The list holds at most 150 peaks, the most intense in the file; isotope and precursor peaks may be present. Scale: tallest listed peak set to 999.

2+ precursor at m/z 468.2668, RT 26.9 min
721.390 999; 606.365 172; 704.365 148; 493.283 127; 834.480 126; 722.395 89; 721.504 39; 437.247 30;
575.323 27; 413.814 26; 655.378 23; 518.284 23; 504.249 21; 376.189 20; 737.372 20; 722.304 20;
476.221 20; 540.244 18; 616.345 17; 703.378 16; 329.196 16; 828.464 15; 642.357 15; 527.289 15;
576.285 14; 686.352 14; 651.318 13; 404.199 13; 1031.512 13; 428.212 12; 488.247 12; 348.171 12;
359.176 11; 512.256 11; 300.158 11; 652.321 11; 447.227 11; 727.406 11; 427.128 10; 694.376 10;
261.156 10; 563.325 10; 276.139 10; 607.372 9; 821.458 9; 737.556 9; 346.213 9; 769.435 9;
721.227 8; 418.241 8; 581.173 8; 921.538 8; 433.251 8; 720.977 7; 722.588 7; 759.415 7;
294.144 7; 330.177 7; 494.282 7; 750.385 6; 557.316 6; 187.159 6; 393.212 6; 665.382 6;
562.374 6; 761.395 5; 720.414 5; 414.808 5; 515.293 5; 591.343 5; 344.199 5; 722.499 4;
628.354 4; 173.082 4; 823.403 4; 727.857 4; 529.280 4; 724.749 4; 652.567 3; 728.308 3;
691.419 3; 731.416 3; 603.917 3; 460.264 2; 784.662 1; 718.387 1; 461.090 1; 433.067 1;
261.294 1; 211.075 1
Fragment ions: 346.213 [y(3)], 376.189 [int DLF], 493.283 [y(4)], 494.282 [y(4) isotope], 504.249 [int DLFQ], 606.365 [y(5)], 607.372 [y(5) isotope], 703.378 [y(6)-H2O], 704.365 [y(6)-NH3], 718.387 [b(6)], 721.390 [y(6)], 722.395 [y(6) isotope], 834.480 [y(7)]
Assignment: TLDLFQAK 95%
Mods: none | Theoretical neutral mass: 934.5124 Da | Intensity explained: 70% | Cleavages seen: 6 of 7 | Measured neutral mass: 934.519 Da

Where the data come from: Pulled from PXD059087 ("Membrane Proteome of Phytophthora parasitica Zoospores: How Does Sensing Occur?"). Sample: Phytophthora nicotianae. The sample: material: zoospore flagella membrane fraction; time: zoospore stage; medium: V8 liquid medium, then 2% water agar for 7 days, zoospores released in water; extract: membrane-enriched (Mem-PER), SDS-PAGE gel band in-gel tryptic digest. The enzyme used for digestion was trypsin. Acquisition was done on timsTOF Pro.